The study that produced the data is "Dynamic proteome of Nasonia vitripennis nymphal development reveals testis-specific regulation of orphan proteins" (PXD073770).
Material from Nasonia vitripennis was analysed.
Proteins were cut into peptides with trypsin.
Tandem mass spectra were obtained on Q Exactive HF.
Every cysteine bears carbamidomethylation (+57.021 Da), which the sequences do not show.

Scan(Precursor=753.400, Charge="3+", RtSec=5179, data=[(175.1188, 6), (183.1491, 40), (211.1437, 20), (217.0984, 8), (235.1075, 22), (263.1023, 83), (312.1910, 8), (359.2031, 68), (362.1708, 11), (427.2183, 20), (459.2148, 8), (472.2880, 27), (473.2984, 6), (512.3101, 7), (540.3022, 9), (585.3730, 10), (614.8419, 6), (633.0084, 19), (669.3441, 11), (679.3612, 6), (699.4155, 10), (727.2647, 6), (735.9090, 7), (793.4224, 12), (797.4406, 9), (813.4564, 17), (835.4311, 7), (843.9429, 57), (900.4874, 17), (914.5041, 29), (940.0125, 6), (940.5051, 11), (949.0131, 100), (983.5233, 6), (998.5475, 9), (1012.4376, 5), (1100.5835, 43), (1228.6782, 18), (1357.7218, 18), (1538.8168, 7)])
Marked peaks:
mz,ion
175.1188,y_1 +R
359.2031,y_3 +PS
472.2880,y_4 +L
585.3730,y_5 +L
699.4155,y_6 +N
813.4564,y_7 +N
914.5041,y_8 +T
1100.5835,y_9 +W
1228.6782,y_10 +K
614.8419,y_10^2
1357.7218,y_11 +E
679.3612,y_11^2
735.9090,y_12^2 +I
793.4224,y_13^2 +D
843.9429,y_14^2 +T
900.4874,y_15^2 +I
949.0131,y_16^2 +P
633.0084,y_16^3
998.5475,y_17^2 +V
263.1023,b_2 +FD
362.1708,b_3 +V
835.4311,y_14-NH3^2
940.0125,y_16-H2O^2
940.5051,y_16-NH3^2
235.1075,a_2
183.1491,int. PI-CO
211.1437,int. PI
312.1910,int. PIT
427.2183,int. PITD
540.3022,int. PITDI
669.3441,int. PITDIE
Call: FDVPITDIEKWTNNLLPSR
Confidence: very strong, 99%
Mods: none | Chemical formula: C103H160N26O31 | Theoretical neutral mass: 2257.1743 Da | Share of listed intensity explained: 92% | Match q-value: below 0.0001 | Protein: 40S ribosomal protein S15a (100113931, A0A7M7G8K0) | Protein positions: 79-97 | Observed mass: 2257.178 Da | Order not shown by the fragments: F1-D2, P17-S18